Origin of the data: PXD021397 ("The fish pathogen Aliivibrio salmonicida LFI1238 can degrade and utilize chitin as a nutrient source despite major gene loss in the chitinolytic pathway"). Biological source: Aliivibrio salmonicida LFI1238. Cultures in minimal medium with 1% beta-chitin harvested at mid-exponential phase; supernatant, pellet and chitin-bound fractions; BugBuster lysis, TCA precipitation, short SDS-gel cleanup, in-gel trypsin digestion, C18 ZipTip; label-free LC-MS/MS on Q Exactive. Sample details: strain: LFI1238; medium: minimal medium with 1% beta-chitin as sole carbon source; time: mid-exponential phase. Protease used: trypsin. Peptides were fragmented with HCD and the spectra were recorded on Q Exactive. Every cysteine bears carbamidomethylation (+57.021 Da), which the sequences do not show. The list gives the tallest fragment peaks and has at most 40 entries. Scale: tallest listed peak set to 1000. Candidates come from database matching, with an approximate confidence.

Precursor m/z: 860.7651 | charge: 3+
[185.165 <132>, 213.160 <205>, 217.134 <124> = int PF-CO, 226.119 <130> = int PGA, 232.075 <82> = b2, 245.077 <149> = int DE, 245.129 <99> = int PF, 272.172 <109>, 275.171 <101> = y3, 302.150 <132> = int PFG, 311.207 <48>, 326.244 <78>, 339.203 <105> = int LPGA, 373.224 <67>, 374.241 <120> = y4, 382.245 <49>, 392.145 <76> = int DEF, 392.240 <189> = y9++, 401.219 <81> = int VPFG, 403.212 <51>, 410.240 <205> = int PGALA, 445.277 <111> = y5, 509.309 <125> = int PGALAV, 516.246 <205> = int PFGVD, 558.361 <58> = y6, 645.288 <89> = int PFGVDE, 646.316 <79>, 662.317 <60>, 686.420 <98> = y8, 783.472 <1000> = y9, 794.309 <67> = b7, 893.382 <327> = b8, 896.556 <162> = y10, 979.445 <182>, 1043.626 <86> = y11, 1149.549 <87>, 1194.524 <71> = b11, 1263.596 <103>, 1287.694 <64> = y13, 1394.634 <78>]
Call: ACDGKFDVPFGVDEFLPGALAVGAK
Match confidence: confident, 99%
PTMs: only the fixed ones | Molecular formula: C118H178N28O35S | Precursor error: +0.2 ppm | Share of listed intensity explained: 75% | Bond coverage: 13 of 24 | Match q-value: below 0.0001 | From protein: Dihydropicolinate synthase (VSAL_I0899, B6EI04) | Position in protein: 181-205 | Neutral mass: 2579.273 Da | Order not shown by the fragments: A1-C2, D3-D7, P9-G11, D13-E14, G18-A19, G23-K25